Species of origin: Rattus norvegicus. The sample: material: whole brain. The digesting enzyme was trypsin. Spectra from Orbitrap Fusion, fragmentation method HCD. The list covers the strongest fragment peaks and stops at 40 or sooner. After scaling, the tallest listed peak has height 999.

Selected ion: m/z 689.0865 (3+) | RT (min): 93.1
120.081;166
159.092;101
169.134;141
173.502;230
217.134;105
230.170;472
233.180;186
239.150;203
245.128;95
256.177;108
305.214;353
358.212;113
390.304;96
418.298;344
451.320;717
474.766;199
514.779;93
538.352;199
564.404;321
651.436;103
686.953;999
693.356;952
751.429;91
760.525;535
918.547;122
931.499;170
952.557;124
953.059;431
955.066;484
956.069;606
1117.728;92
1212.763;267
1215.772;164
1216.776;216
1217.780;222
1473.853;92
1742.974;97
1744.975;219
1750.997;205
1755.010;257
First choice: (+304.21)-LC(+57.02)DVRPFLPVLK(+304.21)
Match probability: 0.99
PTMs: a TMTpro tag on the N-terminus, carbamidomethylation on C2 and a TMTpro tag on K12 | Molecular formula: C84[13C]14H163N19[15N]4O22S | Calculated monoisotopic mass: 2064.2415 Da | Bond coverage: 6 of 11 | Protein: Phosphatidylinositol 4,5-bisphosphate 3-kinase catalytic subunit beta isoform (Pik3cb, Q9Z1L0) | Residues: 99-110 | Observed mass: 2064.238 Da
Annotated peaks:
imm. F	120.081
int PF-CO	217.134
int PF	245.128
int VR	256.177
intact tag	305.214
int PFL	358.212
a1+	390.304
b1+	418.298
y1+	451.320
b5++	474.766
b6-NH3++	514.779
y2+	564.404
y9++	686.953
b3+	693.356
b10++	751.429
y4+	760.525
b5-NH3+	931.499
y7+	1117.728